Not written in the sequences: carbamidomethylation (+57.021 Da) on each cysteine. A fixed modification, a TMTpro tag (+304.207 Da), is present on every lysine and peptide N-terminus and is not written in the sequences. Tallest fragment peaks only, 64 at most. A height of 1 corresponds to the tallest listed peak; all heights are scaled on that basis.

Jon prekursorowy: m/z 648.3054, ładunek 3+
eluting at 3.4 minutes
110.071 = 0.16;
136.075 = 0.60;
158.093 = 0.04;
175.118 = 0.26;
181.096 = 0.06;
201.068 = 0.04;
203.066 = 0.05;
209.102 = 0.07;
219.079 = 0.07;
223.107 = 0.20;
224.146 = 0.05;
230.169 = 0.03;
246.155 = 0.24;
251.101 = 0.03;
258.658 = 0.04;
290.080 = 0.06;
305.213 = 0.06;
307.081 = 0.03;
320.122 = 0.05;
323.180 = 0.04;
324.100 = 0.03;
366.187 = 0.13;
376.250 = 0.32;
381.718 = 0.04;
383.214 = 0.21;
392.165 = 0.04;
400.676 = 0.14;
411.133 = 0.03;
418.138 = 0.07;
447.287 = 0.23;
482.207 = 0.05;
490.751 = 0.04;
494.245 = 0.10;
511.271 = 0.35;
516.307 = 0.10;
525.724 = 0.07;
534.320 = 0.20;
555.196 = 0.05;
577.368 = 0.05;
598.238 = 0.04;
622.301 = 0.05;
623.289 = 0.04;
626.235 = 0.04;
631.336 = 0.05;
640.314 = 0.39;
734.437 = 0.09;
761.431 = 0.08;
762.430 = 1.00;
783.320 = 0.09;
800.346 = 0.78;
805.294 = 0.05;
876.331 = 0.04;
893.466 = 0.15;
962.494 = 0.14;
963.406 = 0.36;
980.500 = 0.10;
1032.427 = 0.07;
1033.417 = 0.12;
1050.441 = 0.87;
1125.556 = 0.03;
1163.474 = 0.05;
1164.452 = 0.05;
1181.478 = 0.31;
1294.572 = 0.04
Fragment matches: y1 +R = 175.118, y2 +A = 246.155, y3 +H = 383.214, y4 +Q = 511.271, y5 +E = 640.314, y6 +C = 800.346, y6(2+) = 400.676, y7 +Y = 963.406, y7(2+) = 482.207, y8 +S = 1050.441, y8(2+) = 525.724, y9 +M = 1181.478, y10 +L = 1294.572, b1 +A = 376.250, b2 +A = 447.287, b3 +S = 534.320, b5 +DL = 762.430, b6 +M = 893.466, b7 +S = 980.500, y1-NH3 = 158.093, y3-NH3 = 366.187, y4-NH3 = 494.245, y5-H2O = 622.301, y5-NH3 = 623.289, y6-NH3 = 783.320, y6-NH3(2+) = 392.165, y8-H2O = 1032.427, y8-NH3 = 1033.417, y9-H2O = 1163.474, y9-NH3 = 1164.452, b3-H2O = 516.307, b4-H2O = 631.336, b7-H2O = 962.494, b8-H2O = 1125.556, a5 = 734.437, int. MS-H2O = 201.068, int. SD = 203.066, int. HA = 209.102, int. MS = 219.079, int. SY-CO = 223.107, int. SY = 251.101, int. CE = 290.080, int. YC = 324.100, int. SYC = 411.133, int. CEQ = 418.138, int. CEQH = 555.196, imm H = 110.071, imm Y = 136.075, intact tag = 305.213
Matches:
1. AASDLMSYCEQHAR - 99%
Modifications: only the fixed ones; Theoretical neutral mass: 1941.8998 Da; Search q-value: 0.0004; Protein match: Guanine nucleotide-binding protein G(I)/G(S)/G(O) subunit gamma-7 (GNG7, O60262); Residues: 31-44; Observed mass: 1941.894 Da

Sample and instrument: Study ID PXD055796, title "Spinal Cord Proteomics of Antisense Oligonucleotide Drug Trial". The origin of the sample is Homo sapiens. Recorded for this sample: run type: fraction series; material: spinal cord tissue; extract: high-pH reversed-phase peptide fraction; fraction: 62. Proteins were proteolysed with trypsin. Fragmentation: HCD; instrument: Orbitrap Astral.